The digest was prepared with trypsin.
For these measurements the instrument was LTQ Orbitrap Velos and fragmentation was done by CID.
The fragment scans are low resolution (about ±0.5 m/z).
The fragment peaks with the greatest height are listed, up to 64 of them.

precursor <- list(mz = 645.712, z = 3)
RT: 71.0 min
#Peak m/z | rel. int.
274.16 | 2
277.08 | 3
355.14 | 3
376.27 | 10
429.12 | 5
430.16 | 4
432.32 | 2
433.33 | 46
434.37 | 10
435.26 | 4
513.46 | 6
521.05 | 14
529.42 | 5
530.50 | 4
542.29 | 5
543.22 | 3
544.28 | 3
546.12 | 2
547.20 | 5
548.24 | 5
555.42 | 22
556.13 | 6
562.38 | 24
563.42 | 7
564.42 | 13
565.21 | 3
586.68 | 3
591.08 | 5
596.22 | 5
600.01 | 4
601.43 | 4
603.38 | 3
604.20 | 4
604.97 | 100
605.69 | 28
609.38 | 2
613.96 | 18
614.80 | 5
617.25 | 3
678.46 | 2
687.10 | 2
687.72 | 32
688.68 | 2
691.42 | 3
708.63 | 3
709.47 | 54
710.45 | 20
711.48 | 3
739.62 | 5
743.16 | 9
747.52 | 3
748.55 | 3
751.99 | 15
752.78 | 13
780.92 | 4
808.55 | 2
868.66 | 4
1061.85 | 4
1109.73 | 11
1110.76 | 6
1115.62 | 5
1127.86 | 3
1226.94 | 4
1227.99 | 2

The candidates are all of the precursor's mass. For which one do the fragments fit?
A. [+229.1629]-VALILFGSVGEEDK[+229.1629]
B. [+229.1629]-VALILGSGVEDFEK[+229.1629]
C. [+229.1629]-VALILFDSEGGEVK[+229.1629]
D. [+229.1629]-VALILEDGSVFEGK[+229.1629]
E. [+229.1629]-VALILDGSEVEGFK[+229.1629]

[+229.1629]-VALILEDGSVFEGK[+229.1629], candidate D. For the b and y ions, the match counts are 4 for A, 4 for B, 5 for C, 12 for D and 9 for E.

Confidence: secure, 99%
Fragment matches: 376.27 is y1; 433.33 is y2; 562.38 is y3; 709.47 is y4; 808.55 is y5; 513.46 is b3; 739.62 is b5; 868.66 is b6; 521.05 is b8++; 564.42 is b9++; 613.96 is b10++; 687.72 is b11++; 751.99 is b12++; 691.42 is y4-H2O; 1109.73 is b9-H2O; 555.42 is b9-H2O++; 604.97 is b10-H2O++; 678.46 is b11-H2O++; 743.16 is b12-H2O++; 434.37 is y2 isotope; 563.42 is y3 isotope; 710.45 is y4 isotope; 1110.76 is b9-H2O isotope